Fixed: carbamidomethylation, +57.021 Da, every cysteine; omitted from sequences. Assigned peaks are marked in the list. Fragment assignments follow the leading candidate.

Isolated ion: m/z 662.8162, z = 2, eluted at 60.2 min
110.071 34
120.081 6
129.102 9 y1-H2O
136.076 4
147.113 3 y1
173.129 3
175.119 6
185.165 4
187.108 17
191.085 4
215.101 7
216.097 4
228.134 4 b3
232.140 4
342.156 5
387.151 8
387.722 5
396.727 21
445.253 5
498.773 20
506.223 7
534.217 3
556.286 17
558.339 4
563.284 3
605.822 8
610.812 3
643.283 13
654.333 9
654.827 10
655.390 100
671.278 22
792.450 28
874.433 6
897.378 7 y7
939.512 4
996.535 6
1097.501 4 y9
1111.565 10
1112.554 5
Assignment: AGVSICSLENM[Oxidation]K
Estimated probability: 90%
Mods: oxidation on M11; Bonds covered: 3 of 11; Order not fixed by the main ion series: A1-V3, S4-I5, C6-M11
Likely also present: DVDGFHPINVGR, charge 2, m/z 663.33; its peaks: 175.12: y1 | 215.10: b2 | 232.14: y2 | 387.15: b4 | 445.25: y4 | 534.22: b5 | 558.34: y5 | 655.39: y6 | 671.28: b6 | 792.45: y7 | 939.51: y8 | 996.54: y9 | 1111.57: y10

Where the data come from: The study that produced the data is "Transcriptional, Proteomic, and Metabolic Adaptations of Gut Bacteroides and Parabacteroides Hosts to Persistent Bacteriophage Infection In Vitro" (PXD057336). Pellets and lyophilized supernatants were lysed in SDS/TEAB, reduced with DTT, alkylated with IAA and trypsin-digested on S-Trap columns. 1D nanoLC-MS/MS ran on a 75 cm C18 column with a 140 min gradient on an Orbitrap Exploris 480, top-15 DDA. Proteolysis was carried out with trypsin. Note that the data were acquired on Orbitrap Exploris 480 with HCD fragmentation.